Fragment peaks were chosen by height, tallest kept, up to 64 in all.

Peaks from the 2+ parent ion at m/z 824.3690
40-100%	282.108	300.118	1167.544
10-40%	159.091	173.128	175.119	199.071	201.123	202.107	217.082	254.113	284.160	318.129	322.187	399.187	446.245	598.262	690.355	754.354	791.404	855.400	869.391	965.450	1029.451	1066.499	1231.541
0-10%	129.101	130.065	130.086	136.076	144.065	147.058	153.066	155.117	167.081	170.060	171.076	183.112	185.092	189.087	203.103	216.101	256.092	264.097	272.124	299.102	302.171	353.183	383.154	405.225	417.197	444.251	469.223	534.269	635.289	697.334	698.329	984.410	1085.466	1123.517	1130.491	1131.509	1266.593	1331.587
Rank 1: DTTVTTC[Propionamide]TGVEM[Oxidation]FR
Probability correct: 90%
Formula: C67H110N18O26S2 | Monoisotopic mass: 1646.7280 Da | Matched intensity: 58% | Cleavages seen: 12 of 13 | Residues the ladder does not order: D1-T2
Matched peaks: 175.12 -> y1, 189.09 -> a2, 199.07 -> b2-H2O, 217.08 -> b2, 284.16 -> int TTV-H2O, 300.12 -> b3-H2O, 302.17 -> int TTV, 318.13 -> b3, 322.19 -> y2, 399.19 -> b4-H2O, 405.23 -> y3-CH4SO, 417.20 -> b4, 469.22 -> y3, 534.27 -> y4-CH4SO, 598.26 -> y4, 690.36 -> y6-CH4SO, 697.33 -> y5, 754.35 -> y6, 791.40 -> y7-CH4SO, 855.40 -> y7, 965.45 -> y8-CH4SO, 1029.45 -> y8, 1066.50 -> y9-CH4SO, 1130.49 -> y9, 1167.54 -> y10-CH4SO, 1231.54 -> y10

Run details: Digestion: trypsin. Fragment spectra were generated by HCD and measured on Q Exactive.